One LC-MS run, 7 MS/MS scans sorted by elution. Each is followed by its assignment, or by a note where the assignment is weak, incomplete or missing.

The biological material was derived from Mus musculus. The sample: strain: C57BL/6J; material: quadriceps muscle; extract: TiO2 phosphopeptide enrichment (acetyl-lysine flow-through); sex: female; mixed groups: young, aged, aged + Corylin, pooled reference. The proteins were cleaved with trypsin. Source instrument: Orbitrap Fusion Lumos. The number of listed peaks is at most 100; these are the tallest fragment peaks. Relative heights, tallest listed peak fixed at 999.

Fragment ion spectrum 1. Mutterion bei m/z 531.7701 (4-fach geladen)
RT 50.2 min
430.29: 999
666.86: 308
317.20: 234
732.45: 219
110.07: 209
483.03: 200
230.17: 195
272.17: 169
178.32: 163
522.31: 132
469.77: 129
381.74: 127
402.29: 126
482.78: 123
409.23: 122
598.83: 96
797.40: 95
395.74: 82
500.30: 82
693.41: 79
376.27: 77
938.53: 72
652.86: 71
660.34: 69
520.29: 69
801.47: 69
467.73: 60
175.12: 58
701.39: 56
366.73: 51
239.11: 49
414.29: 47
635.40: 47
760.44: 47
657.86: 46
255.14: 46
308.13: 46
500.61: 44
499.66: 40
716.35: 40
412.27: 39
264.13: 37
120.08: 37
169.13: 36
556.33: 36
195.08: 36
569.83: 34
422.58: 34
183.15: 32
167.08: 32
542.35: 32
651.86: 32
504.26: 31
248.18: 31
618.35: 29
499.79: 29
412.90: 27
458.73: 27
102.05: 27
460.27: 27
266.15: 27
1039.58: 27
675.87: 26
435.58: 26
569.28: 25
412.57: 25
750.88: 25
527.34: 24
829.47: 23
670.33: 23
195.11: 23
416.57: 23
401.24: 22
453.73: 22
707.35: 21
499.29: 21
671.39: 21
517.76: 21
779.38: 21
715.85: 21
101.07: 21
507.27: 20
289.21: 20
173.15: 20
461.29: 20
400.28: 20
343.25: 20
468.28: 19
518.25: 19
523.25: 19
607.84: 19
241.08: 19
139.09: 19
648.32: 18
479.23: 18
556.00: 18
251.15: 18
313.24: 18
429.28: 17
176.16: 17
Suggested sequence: [+229.1629]-SLPPS[+79.9663]PVTHS[+79.9663]PLLHPR 99%
Stretches of unproven order: P4-V7, T8-S10
Annotation: 110.07 is H immonium | 175.12 is y1 | 195.11 is internal-PP | 230.17 is intact tag | 239.11 is internal-TH | 251.15 is internal-LH | 255.14 is y2-NH3 | 272.17 is y2 | 289.21 is a1 | 317.20 is b1 | 366.73 is y6 2+ | 401.24 is y7-H3PO4 2+ | 402.29 is a2 | 409.23 is y3 | 412.27 is b2-H2O | 430.29 is b2 | 461.29 is internal-PLLH | 469.77 is y8-H3PO4 2+ | 507.27 is precursor-H3PO4 4+ | 520.29 is y9-H3PO4 2+ | 522.31 is y4 | 527.34 is b3 | 569.28 is y9 2+ | 569.83 is y10-H3PO4 2+ | 618.35 is y11-H3PO4 2+ | 635.40 is y5 | 693.41 is b5-H3PO4 | 732.45 is y6 | 801.47 is y7-H3PO4 | 938.53 is y8-H3PO4 | 1039.58 is y9-H3PO4

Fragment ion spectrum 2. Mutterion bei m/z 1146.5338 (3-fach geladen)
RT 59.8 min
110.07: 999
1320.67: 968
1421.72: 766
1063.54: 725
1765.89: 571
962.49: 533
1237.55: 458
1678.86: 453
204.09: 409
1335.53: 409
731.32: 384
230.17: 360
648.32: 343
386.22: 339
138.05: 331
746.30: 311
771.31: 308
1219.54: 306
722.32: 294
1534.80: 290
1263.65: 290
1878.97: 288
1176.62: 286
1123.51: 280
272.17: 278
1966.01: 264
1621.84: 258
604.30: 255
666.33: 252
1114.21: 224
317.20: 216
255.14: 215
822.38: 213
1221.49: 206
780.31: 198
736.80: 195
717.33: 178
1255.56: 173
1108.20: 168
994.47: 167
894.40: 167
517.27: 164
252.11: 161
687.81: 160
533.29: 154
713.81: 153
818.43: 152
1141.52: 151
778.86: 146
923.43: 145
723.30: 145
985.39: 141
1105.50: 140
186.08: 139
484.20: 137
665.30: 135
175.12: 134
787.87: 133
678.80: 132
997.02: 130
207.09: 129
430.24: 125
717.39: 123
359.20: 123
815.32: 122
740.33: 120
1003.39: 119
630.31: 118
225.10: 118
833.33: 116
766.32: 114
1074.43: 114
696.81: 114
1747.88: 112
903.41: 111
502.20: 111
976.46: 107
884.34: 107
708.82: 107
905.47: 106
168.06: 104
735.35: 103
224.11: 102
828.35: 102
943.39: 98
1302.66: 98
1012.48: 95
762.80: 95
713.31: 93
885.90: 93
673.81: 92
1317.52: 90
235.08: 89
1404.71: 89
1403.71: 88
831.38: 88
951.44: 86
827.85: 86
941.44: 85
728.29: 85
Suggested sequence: [+229.1629]-SS[+79.9663]FDSSTAENHSLSGSLTGSLTGSTLSSASPR 75%; else [+229.1629]-S[+79.9663]SFDSSTAENHSLSGSLTGSLTGSTLSSASPR 20%
Annotation, taking the likeliest candidate: 110.07 is H immonium | 175.12 is y1 | 207.09 is internal-HS-H2O | 224.11 is internal-NH-CO | 225.10 is internal-HS | 230.17 is intact tag | 252.11 is internal-NH | 255.14 is y2-NH3 | 272.17 is y2 | 317.20 is b1 | 359.20 is y3 | 386.22 is b2-H3PO4 | 430.24 is y4 | 484.20 is b2 | 517.27 is y5 | 533.29 is b3-H3PO4 | 604.30 is y6 | 648.32 is b4-H3PO4 | 687.81 is b11-H3PO4 2+ | 717.39 is y7 | 728.29 is b4-H2O | 731.32 is b12-H3PO4 2+ | 735.35 is b5-H3PO4 | 736.80 is b11 2+ | 746.30 is b4 | 771.31 is b12-H2O 2+ | 780.31 is b12 2+ | 787.87 is b13-H3PO4 2+ | 815.32 is b5-H2O | 818.43 is y8 | 822.38 is b6-H3PO4 | 827.85 is b13-H2O 2+ | 828.35 is b13-H2O 2+ iso1 | 831.38 is b14-H3PO4 2+ | 833.33 is b5 | 903.41 is b16-H3PO4 2+ | 905.47 is y9 | 923.43 is b7-H3PO4 | 943.39 is b16-H2O 2+ | 962.49 is y10 | 994.47 is b8-H3PO4 | 1003.39 is b7-H2O | 1063.54 is y11 | 1074.43 is b8-H2O | 1123.51 is b9-H3PO4 | 1176.62 is y12 | 1221.49 is b9 | 1237.55 is b10-H3PO4 | 1263.65 is y13 | 1302.66 is y14-H2O | 1317.52 is b10-H2O | 1320.67 is y14 | 1335.53 is b10 | 1403.71 is y15-H2O | 1404.71 is y15-H2O iso1 | 1421.72 is y15 | 1534.80 is y16 | 1621.84 is y17 | 1678.86 is y18 | 1747.88 is y19-H2O | 1765.89 is y19 | 1878.97 is y20 | 1966.01 is y21

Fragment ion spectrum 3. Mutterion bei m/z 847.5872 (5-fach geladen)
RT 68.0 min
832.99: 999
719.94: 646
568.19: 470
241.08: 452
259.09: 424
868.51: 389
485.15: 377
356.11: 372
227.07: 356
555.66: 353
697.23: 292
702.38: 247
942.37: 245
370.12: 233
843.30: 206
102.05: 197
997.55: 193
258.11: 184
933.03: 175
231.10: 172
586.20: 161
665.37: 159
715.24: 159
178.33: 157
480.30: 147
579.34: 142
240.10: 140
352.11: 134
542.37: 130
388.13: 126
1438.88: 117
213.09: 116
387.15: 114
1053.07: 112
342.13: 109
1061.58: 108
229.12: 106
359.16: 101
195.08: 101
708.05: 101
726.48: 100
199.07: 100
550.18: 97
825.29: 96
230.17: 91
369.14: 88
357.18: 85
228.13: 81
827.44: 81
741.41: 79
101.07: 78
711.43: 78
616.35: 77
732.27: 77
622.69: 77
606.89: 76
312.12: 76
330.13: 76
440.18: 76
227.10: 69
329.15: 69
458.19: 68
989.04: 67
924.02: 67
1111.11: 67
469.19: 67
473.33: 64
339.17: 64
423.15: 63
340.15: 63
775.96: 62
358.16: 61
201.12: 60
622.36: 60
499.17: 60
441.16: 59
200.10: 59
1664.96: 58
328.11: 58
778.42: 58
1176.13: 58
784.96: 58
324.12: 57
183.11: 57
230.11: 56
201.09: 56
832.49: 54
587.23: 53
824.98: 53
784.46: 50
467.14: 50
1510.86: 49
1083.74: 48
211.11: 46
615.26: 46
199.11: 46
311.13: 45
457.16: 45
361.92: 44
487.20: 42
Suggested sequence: [+42.0106]-S[+79.9663]DEETEQVEEEAQEEEVQEEAPEPEEK[+229.1629]PRPK[+229.1629] 99%
Stretches of unproven order: S1-E16, P24-E25, P28-R29, P30-K31
Annotation: 101.07 is Q immonium | 102.05 is E immonium | 199.11 is internal-PE-CO | 200.10 is internal-AQ | 201.09 is internal-EA | 201.12 is internal-VE-CO | 211.11 is internal-VE-H2O | 213.09 is internal-ET-H2O | 227.07 is b2-H3PO4 | 227.10 is internal-PE | 228.13 is internal-QV | 229.12 is internal-VE | 230.11 is internal-EQ-CO | 230.17 is intact tag | 231.10 is internal-ET | 240.10 is internal-EQ-H2O | 241.08 is internal-EE-H2O | 258.11 is internal-EQ | 259.09 is internal-EE | 311.13 is internal-EAQ-H2O | 312.12 is internal-EEA-H2O | 329.15 is internal-EAQ | 330.13 is internal-EEA | 339.17 is internal-EQV-H2O | 340.15 is internal-VEE-H2O | 356.11 is b3-H3PO4 | 357.18 is internal-EQV | 358.16 is internal-VEE | 359.16 is internal-TEQ | 361.92 is y5 3+ | 369.14 is internal-QEE-H2O | 370.12 is internal-EEE-H2O | 387.15 is internal-QEE | 388.13 is internal-EEE | 458.19 is internal-EEAQ | 473.33 is y2 | 480.30 is y8 3+ | 485.15 is b4-H3PO4 | 487.20 is internal-VEEE | 542.37 is y5 2+ | 555.66 is y10 3+ | 579.34 is y11 3+ | 586.20 is b5-H3PO4 | 606.89 is y6 2+ | 616.35 is internal-EEK[+229.1629] | 622.36 is y12 3+ | 622.69 is y12 3+ iso1 | 665.37 is y13 3+ | 708.05 is y14 3+ | 711.43 is y8-NH3 2+ | 715.24 is b6-H3PO4 | 719.94 is y8 2+ | 726.48 is y4 | 784.46 is y9 2+ | 784.96 is y9 2+ iso1 | 832.99 is y10 2+ | 843.30 is b7-H3PO4 | 868.51 is y11 2+ | 924.02 is y12-H2O 2+ | 933.03 is y12 2+ | 942.37 is b8-H3PO4 | 989.04 is y13-NH3 2+ | 997.55 is y13 2+ | 1053.07 is y14-NH3 2+ | 1061.58 is y14 2+ | 1083.74 is y5 | 1111.11 is y15 2+ | 1438.88 is y8 | 1664.96 is y10

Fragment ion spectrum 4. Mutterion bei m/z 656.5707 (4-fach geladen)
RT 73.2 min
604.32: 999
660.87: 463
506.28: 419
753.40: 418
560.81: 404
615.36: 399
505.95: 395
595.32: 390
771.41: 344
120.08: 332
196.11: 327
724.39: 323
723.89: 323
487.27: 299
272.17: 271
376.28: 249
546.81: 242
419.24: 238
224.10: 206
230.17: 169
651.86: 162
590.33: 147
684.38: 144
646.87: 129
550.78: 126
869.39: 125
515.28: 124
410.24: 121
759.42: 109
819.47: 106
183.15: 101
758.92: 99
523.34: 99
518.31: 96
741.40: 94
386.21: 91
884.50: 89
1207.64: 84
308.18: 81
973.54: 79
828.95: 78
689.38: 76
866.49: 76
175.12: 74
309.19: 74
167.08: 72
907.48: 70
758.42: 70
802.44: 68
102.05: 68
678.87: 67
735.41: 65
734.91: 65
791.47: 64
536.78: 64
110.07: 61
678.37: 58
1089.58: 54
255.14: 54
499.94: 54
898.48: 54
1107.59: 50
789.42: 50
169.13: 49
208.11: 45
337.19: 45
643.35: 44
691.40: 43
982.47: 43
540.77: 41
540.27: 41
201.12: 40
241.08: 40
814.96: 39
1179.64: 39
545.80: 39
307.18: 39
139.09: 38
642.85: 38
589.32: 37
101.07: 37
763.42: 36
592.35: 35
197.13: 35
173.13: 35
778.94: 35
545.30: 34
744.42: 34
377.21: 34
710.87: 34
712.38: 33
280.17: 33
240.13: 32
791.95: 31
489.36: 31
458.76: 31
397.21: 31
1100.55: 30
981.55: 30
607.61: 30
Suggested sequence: [+229.1629]-RTFGGAPGFSLGS[+79.9663]PLSS[+79.9663]PVFPR 98%
Stretches of unproven order: R1-A6, S16-S17
Annotation: 120.08 is F immonium | 169.13 is internal-PV-CO | 173.13 is internal-SL-CO | 175.12 is y1 | 197.13 is internal-PV | 201.12 is internal-SL | 230.17 is intact tag | 255.14 is y2-NH3 | 272.17 is y2 | 308.18 is y5 2+ | 386.21 is y7-H3PO4 2+ | 410.24 is b6 2+ | 419.24 is y3 | 458.76 is b7 2+ | 487.27 is b8 2+ | 518.31 is y4 | 540.27 is y9 2+ | 540.77 is y9 2+ iso1 | 560.81 is b9 2+ | 595.32 is b10-H2O 2+ | 604.32 is b10 2+ | 615.36 is y5 | 651.86 is b11-H2O 2+ | 660.87 is b11 2+ | 684.38 is y6-H3PO4 | 689.38 is b12 2+ | 723.89 is b13-H3PO4 2+ | 724.39 is b13-H3PO4 2+ iso1 | 771.41 is y7-H3PO4 | 791.47 is a6 | 802.44 is b6-NH3 | 819.47 is b6 | 828.95 is b15-H3PO4 2+ | 869.39 is y7 | 884.50 is y8-H3PO4 | 973.54 is b8 | 981.55 is y9-H3PO4 | 982.47 is y8 | 1179.64 is a10 | 1207.64 is b10

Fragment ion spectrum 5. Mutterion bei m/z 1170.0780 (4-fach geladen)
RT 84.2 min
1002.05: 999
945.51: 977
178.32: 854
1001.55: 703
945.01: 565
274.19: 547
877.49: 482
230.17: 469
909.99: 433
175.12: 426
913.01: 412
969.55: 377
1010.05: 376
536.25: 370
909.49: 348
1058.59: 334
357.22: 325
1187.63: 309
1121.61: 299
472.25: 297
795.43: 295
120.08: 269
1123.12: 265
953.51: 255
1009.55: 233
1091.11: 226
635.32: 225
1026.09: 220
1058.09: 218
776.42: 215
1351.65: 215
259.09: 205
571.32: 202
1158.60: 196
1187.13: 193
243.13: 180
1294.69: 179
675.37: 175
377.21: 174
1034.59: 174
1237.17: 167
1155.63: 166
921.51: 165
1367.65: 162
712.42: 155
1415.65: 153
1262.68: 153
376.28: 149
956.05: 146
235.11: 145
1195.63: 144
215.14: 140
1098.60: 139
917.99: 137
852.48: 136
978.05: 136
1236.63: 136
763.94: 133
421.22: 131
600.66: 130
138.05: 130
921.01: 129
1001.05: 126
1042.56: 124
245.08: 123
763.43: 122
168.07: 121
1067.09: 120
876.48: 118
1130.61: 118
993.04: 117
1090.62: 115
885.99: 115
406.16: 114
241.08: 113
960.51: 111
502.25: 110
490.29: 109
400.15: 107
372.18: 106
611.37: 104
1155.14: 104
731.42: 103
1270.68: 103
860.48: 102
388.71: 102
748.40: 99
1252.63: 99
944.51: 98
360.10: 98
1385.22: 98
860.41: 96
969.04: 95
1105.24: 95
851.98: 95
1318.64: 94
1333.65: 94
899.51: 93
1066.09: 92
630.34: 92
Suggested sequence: [+229.1629]-M[+15.9949]LGQTPTK[+229.1629]EELDAIIEEVDEDGSGTIDFEEFLVMM[+15.9949]VR 75%; else [+229.1629]-M[+15.9949]LGQTPTK[+229.1629]EELDAIIEEVDEDGSGTIDFEEFLVM[+15.9949]MVR 15%
Annotation, taking the likeliest candidate: 120.08 is F immonium | 175.12 is y1 | 230.17 is intact tag | 274.19 is y2 | 357.22 is y3-CH4SO | 360.10 is internal-DED | 372.18 is internal-EEL | 377.21 is b1 | 406.16 is internal-FEE | 421.22 is y3 | 490.29 is b2 | 611.37 is b4-CH4SO | 675.37 is b4 | 712.42 is b5-CH4SO | 776.42 is b5 | 795.43 is b10 2+ | 851.98 is b11 2+ | 852.48 is b11 2+ iso1 | 909.49 is b12 2+ | 909.99 is b12 2+ iso1 | 945.01 is b13 2+ | 945.51 is b13 2+ iso1 | 993.04 is b14-NH3 2+ | 1001.55 is b14 2+ | 1002.05 is b14 2+ iso1 | 1058.09 is b15 2+ | 1058.59 is b15 2+ iso1 | 1187.13 is b17 2+ | 1187.63 is b17 2+ iso1

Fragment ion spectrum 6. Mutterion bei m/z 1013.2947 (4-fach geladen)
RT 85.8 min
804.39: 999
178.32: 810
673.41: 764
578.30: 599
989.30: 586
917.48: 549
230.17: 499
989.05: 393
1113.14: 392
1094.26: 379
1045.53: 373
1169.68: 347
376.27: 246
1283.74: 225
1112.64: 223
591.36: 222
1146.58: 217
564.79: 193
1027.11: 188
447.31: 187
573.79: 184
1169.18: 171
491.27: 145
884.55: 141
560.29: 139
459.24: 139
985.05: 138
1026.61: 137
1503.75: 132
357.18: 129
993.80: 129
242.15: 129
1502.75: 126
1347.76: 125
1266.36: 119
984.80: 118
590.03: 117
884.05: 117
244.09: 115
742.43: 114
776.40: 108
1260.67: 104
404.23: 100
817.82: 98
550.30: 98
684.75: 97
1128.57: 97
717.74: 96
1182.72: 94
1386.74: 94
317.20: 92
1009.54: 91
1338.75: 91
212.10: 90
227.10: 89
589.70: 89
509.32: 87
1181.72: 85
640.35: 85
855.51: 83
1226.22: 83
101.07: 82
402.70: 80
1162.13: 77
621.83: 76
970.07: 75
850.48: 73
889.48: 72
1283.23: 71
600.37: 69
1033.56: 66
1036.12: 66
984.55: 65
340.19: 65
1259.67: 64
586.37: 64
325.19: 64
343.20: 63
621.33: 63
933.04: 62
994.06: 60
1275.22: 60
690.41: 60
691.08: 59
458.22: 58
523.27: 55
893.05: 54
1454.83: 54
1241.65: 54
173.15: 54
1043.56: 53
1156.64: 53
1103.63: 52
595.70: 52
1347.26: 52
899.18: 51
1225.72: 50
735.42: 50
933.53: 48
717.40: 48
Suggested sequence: [+229.1629]-SSSSPELQTLQDILGDLGDK[+229.1629]IDIGRLS[+79.9663]PEAK[+229.1629] 99%
Stretches of unproven order: P5-E6, Q11-D12, I13-D16, L17-D22, I23-S27, P28-E29
Annotation: 101.07 is Q immonium | 227.10 is internal-PE | 230.17 is intact tag | 242.15 is internal-LQ | 244.09 is internal-QD | 317.20 is b1 | 325.19 is internal-LQT-H2O | 340.19 is internal-PEL | 343.20 is internal-LQT | 357.18 is internal-LQD | 376.27 is y1 | 404.23 is b2 | 447.31 is y2 | 458.22 is internal-TLQD | 491.27 is b3 | 550.30 is a4 | 560.29 is b4-H2O | 578.30 is b4 | 586.37 is internal-DK[+229.1629]I | 591.36 is y9-H3PO4 2+ | 640.35 is y9 2+ | 673.41 is y4 | 717.40 is y15 3+ | 717.74 is y15 3+ iso1 | 742.43 is y5-H3PO4 | 776.40 is a6 | 804.39 is b6 | 855.51 is y6-H3PO4 | 884.05 is y12-H3PO4 2+ | 884.55 is y12-H3PO4 2+ iso1 | 889.48 is a7 | 917.48 is b7 | 970.07 is y14-H3PO4 2+ | 1026.61 is y15-H3PO4 2+ | 1027.11 is y15-H3PO4 2+ iso1 | 1045.53 is b8 | 1112.64 is y17-H3PO4 2+ | 1113.14 is y17-H3PO4 2+ iso1 | 1128.57 is b9-H2O | 1146.58 is b9 | 1169.18 is y18-H3PO4 2+ | 1169.68 is y18-H3PO4 2+ iso1 | 1181.72 is y9-H3PO4 | 1182.72 is y9-H3PO4 iso1 | 1225.72 is y19-H3PO4 2+ | 1226.22 is y19-H3PO4 2+ iso1 | 1241.65 is b10-H2O | 1259.67 is b10 | 1283.23 is y20-H3PO4 2+ | 1347.26 is y21-H3PO4 2+ | 1347.76 is y21-H3PO4 2+ iso1 | 1502.75 is b12 | 1503.75 is b12 iso1

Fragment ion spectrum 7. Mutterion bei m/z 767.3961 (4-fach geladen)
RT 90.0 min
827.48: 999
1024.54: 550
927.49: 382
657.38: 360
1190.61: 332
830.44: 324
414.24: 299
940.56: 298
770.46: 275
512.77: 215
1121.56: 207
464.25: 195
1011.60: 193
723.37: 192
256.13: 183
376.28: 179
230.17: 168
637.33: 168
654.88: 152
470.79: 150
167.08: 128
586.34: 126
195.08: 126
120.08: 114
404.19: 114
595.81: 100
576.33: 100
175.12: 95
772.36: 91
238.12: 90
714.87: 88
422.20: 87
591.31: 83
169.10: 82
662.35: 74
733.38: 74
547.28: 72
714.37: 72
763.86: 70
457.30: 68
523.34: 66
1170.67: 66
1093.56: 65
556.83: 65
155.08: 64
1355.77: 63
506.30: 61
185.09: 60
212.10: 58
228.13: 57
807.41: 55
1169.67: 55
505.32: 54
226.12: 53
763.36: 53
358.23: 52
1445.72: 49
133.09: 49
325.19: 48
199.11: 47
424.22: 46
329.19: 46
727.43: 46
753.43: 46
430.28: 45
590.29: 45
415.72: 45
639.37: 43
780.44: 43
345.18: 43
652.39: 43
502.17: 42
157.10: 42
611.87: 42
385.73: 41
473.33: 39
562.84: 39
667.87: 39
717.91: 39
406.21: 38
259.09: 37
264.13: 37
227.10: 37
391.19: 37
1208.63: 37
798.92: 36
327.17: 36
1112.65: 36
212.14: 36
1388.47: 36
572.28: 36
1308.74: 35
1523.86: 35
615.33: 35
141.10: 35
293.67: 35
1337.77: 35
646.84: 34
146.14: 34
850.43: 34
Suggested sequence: [+229.1629]-QVEALGLATGVSPAPGTPS[+79.9663]PPPAATVTDR 99%
Stretches of unproven order: V11-S12, P13-A14, P15-S19, T25-V26, T27-D28
Annotation: 141.10 is internal-PA-CO | 155.08 is internal-PG | 157.10 is internal-GV | 167.08 is internal-SP-H2O | 169.10 is internal-PA | 175.12 is y1 | 185.09 is internal-SP | 199.11 is internal-TP | 226.12 is internal-APG | 230.17 is intact tag | 238.12 is internal-SPA-H2O | 256.13 is internal-SPA | 327.17 is internal-APGT | 345.18 is internal-TGVS | 358.23 is b1 | 391.19 is y3 | 415.72 is y8 2+ | 424.22 is internal-PAPGT | 457.30 is b2 | 464.25 is y9 2+ | 512.77 is y10 2+ | 547.28 is y11-H3PO4 2+ | 586.34 is b3 | 591.31 is y5 | 595.81 is y12-H3PO4 2+ | 639.37 is b4-H2O | 657.38 is b4 | 662.35 is y6 | 723.37 is y15-H3PO4 2+ | 733.38 is y7 | 753.43 is b5-NH3 | 763.36 is y15-H2O 2+ | 763.86 is y15-H2O 2+ iso1 | 770.46 is b5 | 772.36 is y15 2+ | 807.41 is y17-H3PO4 2+ | 827.48 is b6 | 830.44 is y8 | 927.49 is y9 | 940.56 is b7 | 1011.60 is b8 | 1024.54 is y10 | 1093.56 is y11-H3PO4 | 1112.65 is b9 | 1169.67 is b10 | 1170.67 is b10 iso1 | 1190.61 is y12-H3PO4 | 1337.77 is b12-H2O | 1355.77 is b12 | 1523.86 is b14